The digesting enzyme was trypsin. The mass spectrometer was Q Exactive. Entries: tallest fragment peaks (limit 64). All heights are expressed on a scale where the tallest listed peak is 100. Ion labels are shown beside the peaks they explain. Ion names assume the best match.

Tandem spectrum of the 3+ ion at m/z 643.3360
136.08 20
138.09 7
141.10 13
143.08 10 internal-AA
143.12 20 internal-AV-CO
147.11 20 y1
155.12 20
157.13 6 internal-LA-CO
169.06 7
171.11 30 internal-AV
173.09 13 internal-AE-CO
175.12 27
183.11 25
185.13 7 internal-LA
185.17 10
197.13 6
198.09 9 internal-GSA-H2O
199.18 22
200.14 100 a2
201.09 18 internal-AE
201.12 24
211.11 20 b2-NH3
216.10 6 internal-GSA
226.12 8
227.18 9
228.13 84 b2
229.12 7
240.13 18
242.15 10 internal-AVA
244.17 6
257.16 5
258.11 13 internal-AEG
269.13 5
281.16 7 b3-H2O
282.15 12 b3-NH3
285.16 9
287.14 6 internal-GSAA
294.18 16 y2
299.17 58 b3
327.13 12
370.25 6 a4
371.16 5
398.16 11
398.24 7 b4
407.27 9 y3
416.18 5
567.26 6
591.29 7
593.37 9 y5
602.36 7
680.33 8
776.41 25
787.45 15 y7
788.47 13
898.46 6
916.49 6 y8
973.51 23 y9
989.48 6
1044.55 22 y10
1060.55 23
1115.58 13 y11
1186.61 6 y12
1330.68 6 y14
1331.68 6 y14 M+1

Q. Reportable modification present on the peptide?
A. No, there is none to report.

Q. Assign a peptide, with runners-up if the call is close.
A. NLAVAEGSAAAGEGHSVLFK
Estimated confidence: confident

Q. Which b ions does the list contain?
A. b2, b3 and b4.

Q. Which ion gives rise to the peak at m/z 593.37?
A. You are looking at y5 at m/z 593.37, which corresponds to the last 5 residues (SVLFK), charge 1+.